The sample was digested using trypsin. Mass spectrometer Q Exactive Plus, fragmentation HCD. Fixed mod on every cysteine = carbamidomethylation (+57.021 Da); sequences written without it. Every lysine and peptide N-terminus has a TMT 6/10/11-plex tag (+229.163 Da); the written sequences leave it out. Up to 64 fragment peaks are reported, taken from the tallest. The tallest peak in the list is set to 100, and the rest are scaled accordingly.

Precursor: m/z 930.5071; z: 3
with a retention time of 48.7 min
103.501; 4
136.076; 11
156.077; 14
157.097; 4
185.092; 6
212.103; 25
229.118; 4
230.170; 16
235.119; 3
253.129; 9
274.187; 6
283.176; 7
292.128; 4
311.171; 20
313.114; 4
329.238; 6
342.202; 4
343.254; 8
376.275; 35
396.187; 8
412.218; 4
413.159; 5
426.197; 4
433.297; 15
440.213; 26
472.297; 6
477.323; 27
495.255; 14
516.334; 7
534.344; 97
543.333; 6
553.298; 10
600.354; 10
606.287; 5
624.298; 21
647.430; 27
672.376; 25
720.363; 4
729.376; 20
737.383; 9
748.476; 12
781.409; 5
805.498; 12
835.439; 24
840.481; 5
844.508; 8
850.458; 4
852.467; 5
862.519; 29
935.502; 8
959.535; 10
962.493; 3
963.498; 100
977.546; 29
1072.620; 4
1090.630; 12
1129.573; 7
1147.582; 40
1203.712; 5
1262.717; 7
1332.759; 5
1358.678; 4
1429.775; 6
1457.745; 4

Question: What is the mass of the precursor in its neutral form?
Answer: A neutral mass of 2788.499 Da follows from (m/z − 1.00728) × 3.

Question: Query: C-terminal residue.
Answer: The residue is lysine (K).

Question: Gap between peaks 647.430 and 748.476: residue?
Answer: A residue mass of 101.048, that of threonine (T), matches the observed gap of 101.046.

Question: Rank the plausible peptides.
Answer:
  LEAEYQPSPNVELLDGGTLGTK | confident, 99%

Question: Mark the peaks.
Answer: 136.076: imm. Y | 157.097: int. PS-CO | 185.092: int. PS | 212.103: int. PN | 229.118: int. VE | 230.170: cleaved tag | 292.128: int. YQ | 311.171: int. PNV | 342.202: int. VEL | 343.254: b1 | 376.275: y1 | 396.187: int. PSPN | 440.213: int. PNVE | 472.297: b2 | 477.323: y2 | 495.255: int. PSPNV | 516.334: y3-H2O | 534.344: y3 | 543.333: b3 | 553.298: int. PNVEL | 624.298: int. PSPNVE | 647.430: y4 | 672.376: b4 | 748.476: y5 | 805.498: y6 | 835.439: b5 | 844.508: y7-H2O | 862.519: y7 | 935.502: a6 | 959.535: y8-H2O | 963.498: b6 | 977.546: y8 | 1072.620: y9-H2O | 1090.630: y9 | 1129.573: b8-H2O | 1147.582: b8 | 1203.712: y10 | 1332.759: y11 | 1358.678: b10 | 1457.745: b11